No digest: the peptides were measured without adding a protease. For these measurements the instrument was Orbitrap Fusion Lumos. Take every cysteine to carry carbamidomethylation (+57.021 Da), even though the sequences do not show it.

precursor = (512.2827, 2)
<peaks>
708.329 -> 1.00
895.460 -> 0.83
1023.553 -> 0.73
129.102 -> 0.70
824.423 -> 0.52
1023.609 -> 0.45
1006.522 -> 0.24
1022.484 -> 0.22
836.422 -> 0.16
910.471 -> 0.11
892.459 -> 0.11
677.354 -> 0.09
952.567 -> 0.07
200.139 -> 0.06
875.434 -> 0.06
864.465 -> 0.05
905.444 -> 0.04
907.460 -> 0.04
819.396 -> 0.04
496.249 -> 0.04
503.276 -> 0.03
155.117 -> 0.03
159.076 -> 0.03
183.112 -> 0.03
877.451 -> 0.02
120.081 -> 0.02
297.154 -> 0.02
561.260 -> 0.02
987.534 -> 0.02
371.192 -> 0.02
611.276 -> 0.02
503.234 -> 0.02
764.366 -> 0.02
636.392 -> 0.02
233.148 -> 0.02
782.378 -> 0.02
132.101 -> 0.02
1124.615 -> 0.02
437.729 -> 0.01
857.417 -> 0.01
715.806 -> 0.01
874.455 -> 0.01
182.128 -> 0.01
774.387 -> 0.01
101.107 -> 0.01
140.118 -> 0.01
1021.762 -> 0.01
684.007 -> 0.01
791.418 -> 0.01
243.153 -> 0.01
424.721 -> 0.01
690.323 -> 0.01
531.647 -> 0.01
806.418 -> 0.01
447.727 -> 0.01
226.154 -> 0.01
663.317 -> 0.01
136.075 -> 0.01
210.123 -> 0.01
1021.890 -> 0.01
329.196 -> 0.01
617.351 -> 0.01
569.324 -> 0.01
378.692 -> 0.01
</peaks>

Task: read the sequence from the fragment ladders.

Precursor: m/z 512.2827; charge: 2+; neutral mass: 1022.551 Da.

With water plus a proton (19.018) as the starting point, the y ladder from the C-terminus reads:
y1 132.101: +113.083 = L/I
y2 233.148: +101.047 = T
y 677.354: +444.206 = a gap, not read here
y 824.423: +147.069 = F
y 895.460: +71.037 = A
From the final y ion to the full peptide (MH+): 128.10 = K

b series | from N-terminus | start H+ (1.007):
b2 200.139: +199.132 = tentatively A + K, order unknown
b 617.351: +417.212 = a gap, not read here
b 791.418: +174.067 = possibly S + S
b 892.459: +101.041 = T
MH+ minus water minus the last b ion: 113.09 = L/I

b 617.351 plus y 677.354 differs from the neutral mass plus two protons by 270.14 = tentatively N + R, order unknown

So far the sequence reads KAF[270.14][174.067]TL, with masses in place of the unread parts. L is written for L/I.

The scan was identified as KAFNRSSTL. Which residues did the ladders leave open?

270.14 = NR (calculated 270.144)
174.067 = SS (calculated 174.064)
Whole peptide: calculated 1022.551 Da, measured 1022.551.

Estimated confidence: confident, 99%
What each peak is:
  101.107 a1
  120.081 immonium F
  132.101 y1
  182.128 b2-H2O
  183.112 b2-NH3
  200.139 b2
  233.148 y2
  329.196 b3-H2O
  437.729 b8-H2O^2
  503.276 precursor-H2O^2
  617.351 b5
  677.354 y6
  774.387 b7-NH3
  791.418 b7
  806.418 y7-H2O
  824.423 y7
  864.465 a8
  874.455 b8-H2O
  875.434 b8-NH3
  877.451 y8-H2O
  892.459 b8
  895.460 y8
  1023.553 precursor